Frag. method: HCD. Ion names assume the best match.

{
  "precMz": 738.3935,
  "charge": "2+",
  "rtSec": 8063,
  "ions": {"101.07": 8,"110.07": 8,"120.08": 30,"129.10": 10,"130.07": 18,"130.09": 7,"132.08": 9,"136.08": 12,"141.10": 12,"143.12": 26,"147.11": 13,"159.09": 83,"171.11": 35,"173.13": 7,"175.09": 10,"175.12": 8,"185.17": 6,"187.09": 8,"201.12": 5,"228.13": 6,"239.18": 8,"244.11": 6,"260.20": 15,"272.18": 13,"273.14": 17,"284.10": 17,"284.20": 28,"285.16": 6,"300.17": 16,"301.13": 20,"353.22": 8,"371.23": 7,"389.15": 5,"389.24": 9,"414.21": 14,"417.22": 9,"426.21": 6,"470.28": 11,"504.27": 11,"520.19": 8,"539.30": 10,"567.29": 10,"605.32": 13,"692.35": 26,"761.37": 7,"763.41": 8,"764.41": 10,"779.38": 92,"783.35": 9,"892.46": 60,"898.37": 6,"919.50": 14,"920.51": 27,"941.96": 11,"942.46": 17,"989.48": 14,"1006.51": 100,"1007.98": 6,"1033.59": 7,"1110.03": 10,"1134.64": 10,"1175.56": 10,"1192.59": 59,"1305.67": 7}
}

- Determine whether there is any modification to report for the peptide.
  No modifications to list.

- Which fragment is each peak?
  147.11 = y1, 260.20 = y2, 389.24 = y3, 504.27 = y4, 605.32 = y5, 692.35 = y6, 779.38 = y7, 892.46 = y8, 1006.51 = y9, 1192.59 = y10, 1305.67 = y11, 171.11 = b2, 284.20 = b3, 470.28 = b4, 129.10 = y1-H2O, 130.09 = y1-NH3, 371.23 = y3-H2O, 761.37 = y7-H2O, 989.48 = y9-NH3, 1175.56 = y10-NH3, 567.29 = b5-NH3, 143.12 = a2, 173.13 = internal LS-CO, 201.12 = internal LS, 228.13 = internal NL, 272.18 = internal LW-CO, 273.14 = internal WN-CO, 300.17 = internal LW, 301.13 = internal WN, 414.21 = internal LWN, 159.09 = Imm-W

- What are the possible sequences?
  GLLWNLSSTDELK - 0.99

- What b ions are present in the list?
  b2, b3 and b4.